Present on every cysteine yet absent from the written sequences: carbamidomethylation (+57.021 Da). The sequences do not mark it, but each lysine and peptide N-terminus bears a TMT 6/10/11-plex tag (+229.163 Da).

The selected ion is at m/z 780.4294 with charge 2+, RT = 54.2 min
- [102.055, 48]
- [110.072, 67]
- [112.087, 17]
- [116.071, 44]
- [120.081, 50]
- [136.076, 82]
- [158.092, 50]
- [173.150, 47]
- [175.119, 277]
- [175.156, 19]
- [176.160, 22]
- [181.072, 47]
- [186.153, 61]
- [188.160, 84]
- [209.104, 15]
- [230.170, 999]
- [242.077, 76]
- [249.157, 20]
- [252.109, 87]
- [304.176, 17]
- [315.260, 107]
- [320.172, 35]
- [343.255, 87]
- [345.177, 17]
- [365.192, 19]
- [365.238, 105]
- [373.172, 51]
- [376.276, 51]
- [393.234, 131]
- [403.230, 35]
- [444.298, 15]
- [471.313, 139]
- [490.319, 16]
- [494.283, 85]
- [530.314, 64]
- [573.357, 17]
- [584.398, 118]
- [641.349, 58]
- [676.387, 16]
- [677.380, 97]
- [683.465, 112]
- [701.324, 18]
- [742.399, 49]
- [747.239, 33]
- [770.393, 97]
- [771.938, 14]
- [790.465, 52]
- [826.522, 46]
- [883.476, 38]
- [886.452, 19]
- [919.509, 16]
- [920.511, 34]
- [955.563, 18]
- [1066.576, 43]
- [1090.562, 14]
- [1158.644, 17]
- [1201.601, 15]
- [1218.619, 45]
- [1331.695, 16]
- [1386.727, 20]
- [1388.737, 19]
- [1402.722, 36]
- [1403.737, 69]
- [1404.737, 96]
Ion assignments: y(1) +K = 376.276, y(3) +D(-18.01)G = 530.314, y(4) +F = 677.380, y(5) +I = 790.465, y(6) +E = 919.509, y(7) +F = 1066.576, b(1) +Y = 393.234, b(2) +T = 494.283, b(3) +F = 641.349, b(4) +E = 770.393, b(5) +I = 883.476, a(1) = 365.238, a(4) = 742.399, E immonium = 102.055, F immonium = 120.081, Y immonium = 136.076, intact tag = 230.170
Top candidate: YTFEIFD(-18.01)GK, probability 90%
Formula: C70[13C]8H112N12[15N]2O19
Monoisotopic mass: 1558.8437 Da
Error: +0.3 ppm
Share of listed intensity explained: 48%
Protein: Myomesin 2 (Myom2, Q14BI5)
Taxon: Mus musculus
Neutral mass: 1558.844 Da
Order taken from the database: D7-G8

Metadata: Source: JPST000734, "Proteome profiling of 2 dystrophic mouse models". Organism(s): Mus musculus. Sample details: strain: C57BL/6 background; material: tibialis anterior muscle; health: mixed: healthy and Duchenne muscular dystrophy models; time: 80 weeks of age; multiplexed genotypes: wild type, mdx, mdx52 (3 mice each); fraction: IEF fraction 30. Proteolysis was carried out with trypsin. The fragmentation method was HCD, and the measurements were made on Q Exactive.